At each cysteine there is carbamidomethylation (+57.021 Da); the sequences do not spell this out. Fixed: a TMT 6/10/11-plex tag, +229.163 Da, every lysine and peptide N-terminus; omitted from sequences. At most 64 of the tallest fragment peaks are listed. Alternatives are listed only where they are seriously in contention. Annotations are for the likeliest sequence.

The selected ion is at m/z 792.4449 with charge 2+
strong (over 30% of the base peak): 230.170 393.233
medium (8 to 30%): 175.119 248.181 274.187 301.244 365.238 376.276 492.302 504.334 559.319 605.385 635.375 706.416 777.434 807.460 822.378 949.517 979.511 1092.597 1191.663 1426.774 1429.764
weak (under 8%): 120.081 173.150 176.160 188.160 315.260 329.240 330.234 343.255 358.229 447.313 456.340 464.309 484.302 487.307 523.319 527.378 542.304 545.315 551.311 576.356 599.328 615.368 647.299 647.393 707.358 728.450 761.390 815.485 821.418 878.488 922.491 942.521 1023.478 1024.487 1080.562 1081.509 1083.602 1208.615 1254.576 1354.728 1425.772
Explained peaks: 376.276: y1 +K | 504.334: y2 +Q | 635.375: y3 +M | 706.416: y4 +A | 807.460: y5 +T | 922.491: y6 +D | 979.511: y7 +G | 1092.597: y8 +L | 1191.663: y9 +V | 393.233: b1 +Y | 492.302: b2 +V | 605.385: b3 +L | 777.434: b5 +GD | 878.488: b6 +T | 949.517: b7 +A | 1080.562: b8 +M | 1208.615: b9 +Q | 487.307: y2-NH3 | 365.238: a1 | 464.309: a2 | 230.170: whole tag
Candidate sequences:
1. YVLGDTAMQK [confident]
Mods: only the fixed ones; Elemental formula: C65[13C]8H120N14[15N]2O20S; Calculated mass: 1582.8795 Da; Mass error: -2.7 ppm; Share of listed intensity explained: 59%; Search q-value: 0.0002; Measured neutral mass: 1582.875 Da
Another precursor seems to contribute: VTDTDFDGVEVR, charge 2, m/z 791.40; its peaks: 175.119: y1 | 274.187: y2 | 545.315: b3 | 559.319: y5 | 761.390: b5 | 821.418: y7 | 1023.478: b7

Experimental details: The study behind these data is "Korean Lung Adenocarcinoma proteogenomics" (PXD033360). Taxon: Homo sapiens. Conditions of this sample: material: lung tissue; clinical group: never-smoker lung adenocarcinoma without EGFR or ALK alteration; extract: tryptic peptides, high-pH reversed-phase fraction, global proteome; fraction: 10. enzyme=trypsin. Mass spectrometer Q Exactive, fragmentation HCD.